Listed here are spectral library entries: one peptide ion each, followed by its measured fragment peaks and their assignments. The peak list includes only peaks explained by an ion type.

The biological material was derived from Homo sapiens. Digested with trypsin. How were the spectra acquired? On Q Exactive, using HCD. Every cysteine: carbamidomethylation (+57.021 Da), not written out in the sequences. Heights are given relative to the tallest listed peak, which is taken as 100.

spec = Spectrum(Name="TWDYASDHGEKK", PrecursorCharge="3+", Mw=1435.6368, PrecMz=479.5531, masses=[102.055, 110.071, 129.102, 130.086, 136.075, 147.113, 159.091, 207.112, 235.106, 251.102, 260.139, 275.207, 279.097, 288.134, 299.669, 302.113, 350.134, 400.697, 403.159, 427.211, 436.216, 452.224, 461.271, 508.741, 517.748, 566.256, 575.260, 598.330, 659.793, 713.355, 782.379, 800.387, 853.414, 871.424, 1034.486], heights=[6, 15, 73, 19, 24, 25, 26, 8, 5, 92, 100, 16, 38, 30, 7, 9, 9, 7, 6, 5, 24, 6, 14, 7, 25, 14, 49, 30, 8, 11, 7, 36, 10, 45, 6], assignment=["imm(E)", "imm(H)", "y1-H2O", "y1-NH3", "imm(Y)", "y1", "imm(W)", "int YA-CO", "int YA", "int DY-CO", "a2", "y2", "int DY", "b2", "y5++", "int WD", "int DYA", "y7++", "b3", "y8-H2O++", "y8++", "int HGEK", "y4", "y9-H2O++", "y9++", "y10-H2O++", "y10++", "y5", "y11-NH3++", "y6", "y7-H2O", "y7", "y8-H2O", "y8", "y9"])
Match confidence: 99%

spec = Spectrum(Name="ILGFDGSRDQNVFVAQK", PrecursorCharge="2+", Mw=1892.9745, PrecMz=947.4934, masses=[130.086, 147.113, 199.180, 200.103, 227.175, 257.160, 258.144, 275.171, 284.197, 329.181, 346.208, 445.277, 592.345, 602.291, 637.827, 643.313, 651.826, 674.852, 725.359, 834.412, 890.948, 938.983, 961.474, 1089.533, 1203.576, 1274.652, 1302.645, 1348.701, 1421.720, 1449.712, 1520.786, 1548.780, 1591.819, 1619.820, 1667.810, 1747.876], heights=[17, 35, 33, 20, 19, 33, 52, 35, 11, 10, 100, 38, 38, 42, 25, 10, 50, 45, 23, 19, 10, 43, 21, 11, 23, 30, 51, 12, 18, 58, 50, 75, 23, 69, 13, 16], assignment=["y1-NH3", "y1", "a2", "int AQ", "b2", "y2-H2O", "y2-NH3", "y2", "b3", "y3-NH3", "y3", "y4", "y5", "b11++", "y11-NH3++", "b12-NH3++", "b12++", "y12++", "b13++", "y15++", "y16++", "p-NH3++", "b9", "b10", "b11", "y11-NH3", "b12", "y12", "a13", "b13", "a14", "b14", "a15", "b15", "y15", "b16"])
Match confidence: 99%